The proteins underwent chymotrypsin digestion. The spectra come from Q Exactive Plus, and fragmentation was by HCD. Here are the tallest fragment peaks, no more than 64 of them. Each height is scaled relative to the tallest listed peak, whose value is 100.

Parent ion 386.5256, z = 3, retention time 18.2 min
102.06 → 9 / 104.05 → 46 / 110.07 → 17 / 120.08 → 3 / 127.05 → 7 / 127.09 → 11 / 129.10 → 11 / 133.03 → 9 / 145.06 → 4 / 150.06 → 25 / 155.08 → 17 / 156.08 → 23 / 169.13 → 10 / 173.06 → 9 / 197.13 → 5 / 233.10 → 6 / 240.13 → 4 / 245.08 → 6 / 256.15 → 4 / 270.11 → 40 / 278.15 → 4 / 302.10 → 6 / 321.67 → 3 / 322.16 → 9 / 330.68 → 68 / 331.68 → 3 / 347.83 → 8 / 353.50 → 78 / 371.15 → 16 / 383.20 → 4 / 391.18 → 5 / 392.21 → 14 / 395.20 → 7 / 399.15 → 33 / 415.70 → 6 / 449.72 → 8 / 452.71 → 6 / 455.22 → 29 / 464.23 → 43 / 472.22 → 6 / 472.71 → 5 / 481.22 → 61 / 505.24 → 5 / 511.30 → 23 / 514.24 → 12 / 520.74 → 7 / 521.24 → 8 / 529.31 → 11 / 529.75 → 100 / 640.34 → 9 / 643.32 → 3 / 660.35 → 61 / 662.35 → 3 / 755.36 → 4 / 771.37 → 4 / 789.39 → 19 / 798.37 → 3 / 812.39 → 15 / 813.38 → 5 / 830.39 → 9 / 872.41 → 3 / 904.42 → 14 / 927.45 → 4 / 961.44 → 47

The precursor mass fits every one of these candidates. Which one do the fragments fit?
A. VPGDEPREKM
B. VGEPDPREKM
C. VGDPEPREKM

The answer is A.

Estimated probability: 99%
Annotation:
mz,ion
102.06,imm E
104.05,imm M
127.09,internal-PG-CO
145.06,internal-GD-CO
150.06,y1
155.08,internal-PG
169.13,a2
173.06,internal-GD
197.13,b2
245.08,internal-DE
270.11,internal-PGD
278.15,y2
302.10,internal-GDE
321.67,y5-H2O²⁺
322.16,y5-NH3²⁺
330.68,y5²⁺
353.50,y9³⁺
383.20,internal-EPR
395.20,y6²⁺
399.15,internal-PGDE
452.71,y7²⁺
472.22,y8-H2O²⁺
472.71,y8-NH3²⁺
481.22,y8²⁺
511.30,internal-PREK
520.74,y9-H2O²⁺
521.24,y9-NH3²⁺
529.75,y9²⁺
643.32,y5-NH3
660.35,y5
771.37,y6-H2O
789.39,y6
904.42,y7
961.44,y8